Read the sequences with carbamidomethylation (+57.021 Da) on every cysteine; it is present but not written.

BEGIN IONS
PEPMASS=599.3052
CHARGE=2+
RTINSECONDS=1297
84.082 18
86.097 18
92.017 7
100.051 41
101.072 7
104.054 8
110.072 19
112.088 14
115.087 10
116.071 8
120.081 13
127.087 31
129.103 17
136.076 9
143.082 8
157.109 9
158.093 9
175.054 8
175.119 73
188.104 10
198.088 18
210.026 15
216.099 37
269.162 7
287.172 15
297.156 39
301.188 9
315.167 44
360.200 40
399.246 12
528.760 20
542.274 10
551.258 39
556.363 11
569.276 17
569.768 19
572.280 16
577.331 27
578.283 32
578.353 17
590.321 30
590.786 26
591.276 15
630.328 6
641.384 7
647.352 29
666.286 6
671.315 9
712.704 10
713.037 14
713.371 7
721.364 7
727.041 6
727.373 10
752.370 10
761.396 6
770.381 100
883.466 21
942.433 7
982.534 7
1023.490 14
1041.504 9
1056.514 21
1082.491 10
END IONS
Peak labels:
175.12 y1 +R
551.26 y5
666.29 y6 +D
942.43 y8 +YI
1041.50 y9 +V
647.35 b5
761.40 b7 +GG
1023.49 b9 +FD
157.11 y1-H2O
158.09 y1-NH3
630.33 b5-NH3
590.79 precursor-NH3^2+
86.10 L/I immonium
112.09 R-NH3 immonium
120.08 F immonium
136.08 Y immonium
Candidate peptides: {"RVYIDGGFDR": "99%"}
PTMs: none
Elemental formula: C53H80N16O16
Theoretical neutral mass: 1196.5938 Da
Error: +1.7 ppm
Cleavages seen: 6 of 9
From protein: Phosphoribosylglycinamide formyltransferase (purN, A0A0S4KT45)
Residues: 207-216
Neutral mass: 1196.596 Da
Order not fixed by the main ion series: Y3-I4, F8-D9

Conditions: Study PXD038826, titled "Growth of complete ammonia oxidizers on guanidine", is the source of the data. Material from Candidatus Nitrospira inopinata was analysed. Digestion protease: trypsin. MS2 spectra: HCD, acquired on Q Exactive HF.